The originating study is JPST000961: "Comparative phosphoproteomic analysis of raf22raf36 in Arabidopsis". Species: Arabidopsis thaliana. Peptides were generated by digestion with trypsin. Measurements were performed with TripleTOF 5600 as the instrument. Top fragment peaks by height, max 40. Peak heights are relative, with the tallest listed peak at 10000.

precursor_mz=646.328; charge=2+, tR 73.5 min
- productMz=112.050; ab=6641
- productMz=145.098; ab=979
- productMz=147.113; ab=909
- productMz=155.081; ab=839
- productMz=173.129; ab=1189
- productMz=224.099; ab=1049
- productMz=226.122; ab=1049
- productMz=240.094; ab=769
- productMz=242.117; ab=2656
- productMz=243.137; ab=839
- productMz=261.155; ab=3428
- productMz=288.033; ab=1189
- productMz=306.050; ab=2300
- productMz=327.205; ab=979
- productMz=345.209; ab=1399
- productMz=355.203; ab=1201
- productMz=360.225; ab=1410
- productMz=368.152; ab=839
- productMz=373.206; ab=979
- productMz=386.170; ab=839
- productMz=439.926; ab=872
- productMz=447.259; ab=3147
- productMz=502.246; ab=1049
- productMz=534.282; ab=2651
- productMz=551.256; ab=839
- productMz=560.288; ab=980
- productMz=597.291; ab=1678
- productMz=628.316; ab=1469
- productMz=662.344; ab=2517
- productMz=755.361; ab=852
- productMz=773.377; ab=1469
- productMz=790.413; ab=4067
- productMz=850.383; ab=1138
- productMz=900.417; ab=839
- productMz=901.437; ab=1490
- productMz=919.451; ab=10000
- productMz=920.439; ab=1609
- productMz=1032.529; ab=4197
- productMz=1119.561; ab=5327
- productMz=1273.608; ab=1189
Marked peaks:
- 147.113: y1 +K
- 261.155: y2 +N
- 360.225: y3 +V
- 447.259: y4 +S
- 534.282: y5 +S
- 662.344: y6 +Q
- 790.413: y7 +Q
- 919.451: y8 +E
- 1032.529: y9 +I
- 1119.561: y10 +S
- 560.288: y10++
- 373.206: b4
- 502.246: b5 +E
- 773.377: y7-NH3
- 901.437: y8-H2O
- 155.081: b2-H2O
- 242.117: b3-H2O
- 355.203: b4-H2O
- 145.098: a2
Leading candidate: ATSIEQQSSVNK - 0.99
PTMs: none | Molecular formula: C52H90N16O22 | Calculated mass: 1290.6416 Da | Cleavages seen: 10 of 11 | Protein: Protein YCF54, chloroplastic (YCF54, Q9LVM3) | Neutral mass: 1290.641 Da | Stretches of unproven order: A1-T2